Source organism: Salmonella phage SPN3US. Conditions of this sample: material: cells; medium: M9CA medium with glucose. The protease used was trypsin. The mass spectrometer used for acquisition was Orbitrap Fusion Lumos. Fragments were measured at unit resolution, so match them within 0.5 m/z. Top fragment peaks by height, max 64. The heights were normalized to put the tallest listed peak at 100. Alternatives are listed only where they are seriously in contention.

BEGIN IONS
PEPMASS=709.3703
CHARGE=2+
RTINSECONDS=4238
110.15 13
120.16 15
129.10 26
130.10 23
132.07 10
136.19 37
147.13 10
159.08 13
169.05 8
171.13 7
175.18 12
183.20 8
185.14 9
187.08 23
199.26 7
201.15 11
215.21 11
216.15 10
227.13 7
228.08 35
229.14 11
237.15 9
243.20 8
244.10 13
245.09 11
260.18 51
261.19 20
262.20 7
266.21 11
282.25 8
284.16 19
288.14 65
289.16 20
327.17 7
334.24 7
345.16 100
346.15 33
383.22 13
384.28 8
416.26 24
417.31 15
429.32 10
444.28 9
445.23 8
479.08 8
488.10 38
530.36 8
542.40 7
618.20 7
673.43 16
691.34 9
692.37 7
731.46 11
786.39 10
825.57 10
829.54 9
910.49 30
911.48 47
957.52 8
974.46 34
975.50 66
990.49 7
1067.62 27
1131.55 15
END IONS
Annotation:
147.13: y_1 +K
284.16: y_2 +H
383.22: y_3 +V
530.36: y_4 +F
974.46: y_8
488.10: y_8^2
288.14: b_2 +TW
345.16: b_3 +G
444.28: b_4 +V
129.10: y_1-18
266.21: y_2-18
957.52: y_8-17
327.17: b_3-18
260.18: a_2
416.26: a_4
110.15: imm H
120.16: imm F
159.08: imm W
Putative peptide: TWGVPM(ox)SLFVHK
Confidence in the match: 99%
Could also be: none
Modifications: oxidation on M6
Formula: C67H100N16O16S
Theoretical neutral mass: 1416.7224 Da
Mass error: +2.6 ppm
Matched intensity: 40%
Bond coverage: 7 of 11
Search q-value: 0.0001
Precursor neutral mass: 1416.726 Da
Residues whose order the peaks leave open: T1-W2, P5-L8